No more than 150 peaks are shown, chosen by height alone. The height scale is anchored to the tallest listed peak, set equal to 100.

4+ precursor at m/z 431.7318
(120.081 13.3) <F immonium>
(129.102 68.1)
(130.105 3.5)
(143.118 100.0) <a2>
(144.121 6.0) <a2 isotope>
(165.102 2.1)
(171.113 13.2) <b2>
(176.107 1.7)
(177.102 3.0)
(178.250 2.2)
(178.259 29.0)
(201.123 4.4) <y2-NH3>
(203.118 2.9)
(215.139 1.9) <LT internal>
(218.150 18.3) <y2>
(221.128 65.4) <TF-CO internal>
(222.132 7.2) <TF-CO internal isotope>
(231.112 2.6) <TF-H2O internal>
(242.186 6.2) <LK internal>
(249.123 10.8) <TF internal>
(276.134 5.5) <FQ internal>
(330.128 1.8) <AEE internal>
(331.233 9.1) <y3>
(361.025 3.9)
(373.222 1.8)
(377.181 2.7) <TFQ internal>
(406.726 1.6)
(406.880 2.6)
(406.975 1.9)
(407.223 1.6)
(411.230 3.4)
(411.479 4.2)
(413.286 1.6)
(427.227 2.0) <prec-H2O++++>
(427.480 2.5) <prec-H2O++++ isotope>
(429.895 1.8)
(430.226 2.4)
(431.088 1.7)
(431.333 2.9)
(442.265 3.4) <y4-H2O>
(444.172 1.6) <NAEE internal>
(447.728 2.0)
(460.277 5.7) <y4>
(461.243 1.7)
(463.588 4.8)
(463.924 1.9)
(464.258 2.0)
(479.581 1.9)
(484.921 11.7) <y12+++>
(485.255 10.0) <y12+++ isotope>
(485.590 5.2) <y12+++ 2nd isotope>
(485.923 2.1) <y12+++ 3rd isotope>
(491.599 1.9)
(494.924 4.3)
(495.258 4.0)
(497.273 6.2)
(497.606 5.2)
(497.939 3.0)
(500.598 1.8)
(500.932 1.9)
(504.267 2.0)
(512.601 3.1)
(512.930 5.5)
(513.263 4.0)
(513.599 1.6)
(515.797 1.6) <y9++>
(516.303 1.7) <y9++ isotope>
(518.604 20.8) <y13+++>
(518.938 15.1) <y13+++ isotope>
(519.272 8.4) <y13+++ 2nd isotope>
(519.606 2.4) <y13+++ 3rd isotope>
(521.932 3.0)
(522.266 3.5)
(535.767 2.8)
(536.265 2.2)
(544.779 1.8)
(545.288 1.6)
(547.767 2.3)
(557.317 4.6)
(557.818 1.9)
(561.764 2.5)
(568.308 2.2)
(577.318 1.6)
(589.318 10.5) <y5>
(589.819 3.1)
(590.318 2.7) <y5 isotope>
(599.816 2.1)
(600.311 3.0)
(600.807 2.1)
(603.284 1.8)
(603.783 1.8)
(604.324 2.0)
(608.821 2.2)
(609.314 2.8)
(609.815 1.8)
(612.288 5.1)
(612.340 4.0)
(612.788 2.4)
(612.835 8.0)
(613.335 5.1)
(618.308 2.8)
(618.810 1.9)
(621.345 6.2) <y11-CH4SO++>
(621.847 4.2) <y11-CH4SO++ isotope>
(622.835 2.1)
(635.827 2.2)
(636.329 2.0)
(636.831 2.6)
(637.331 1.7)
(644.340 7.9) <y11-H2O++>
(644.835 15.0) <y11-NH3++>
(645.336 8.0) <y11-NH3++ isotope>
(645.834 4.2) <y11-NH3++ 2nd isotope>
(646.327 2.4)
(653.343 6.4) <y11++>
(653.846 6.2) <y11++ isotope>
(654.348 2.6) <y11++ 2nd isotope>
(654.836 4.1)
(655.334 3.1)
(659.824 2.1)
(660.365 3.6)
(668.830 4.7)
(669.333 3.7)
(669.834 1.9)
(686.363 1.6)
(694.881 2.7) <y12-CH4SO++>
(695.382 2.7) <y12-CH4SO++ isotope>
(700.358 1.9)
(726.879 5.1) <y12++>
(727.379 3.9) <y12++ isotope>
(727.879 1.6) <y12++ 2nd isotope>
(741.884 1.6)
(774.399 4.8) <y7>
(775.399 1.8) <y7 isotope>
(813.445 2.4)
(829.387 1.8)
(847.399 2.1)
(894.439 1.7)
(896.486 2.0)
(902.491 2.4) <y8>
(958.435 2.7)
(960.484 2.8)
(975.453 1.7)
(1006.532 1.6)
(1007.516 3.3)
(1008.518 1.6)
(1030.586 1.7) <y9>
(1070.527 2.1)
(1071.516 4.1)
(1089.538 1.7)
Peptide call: GLTFQM(+15.99)KKNAEELKA
Estimated confidence: 99%
Next best: n/a
Modified residues: oxidation on M6 | Molecular formula: C75H126N20O24S | Calculated mass: 1722.8975 Da | Protein match: Apolipoprotein A-IV (APOA4, P06727) | Location: 240-254 | Species: Homo sapiens | Measured neutral mass: 1722.898 Da | Order taken from the database: G1-L2, Q5-M6, N9-A10, K14-A15

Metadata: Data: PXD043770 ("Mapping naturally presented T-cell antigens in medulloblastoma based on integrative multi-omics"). Species: Homo sapiens. Experimental condition: material: brain tumor tissue; clinical group: medulloblastoma; extract: HLA class II immunoprecipitation (Tü39 and L243). Peptides analyzed as is, no protease digest. Fragmentation was carried out by HCD, with Orbitrap Fusion Lumos as the instrument.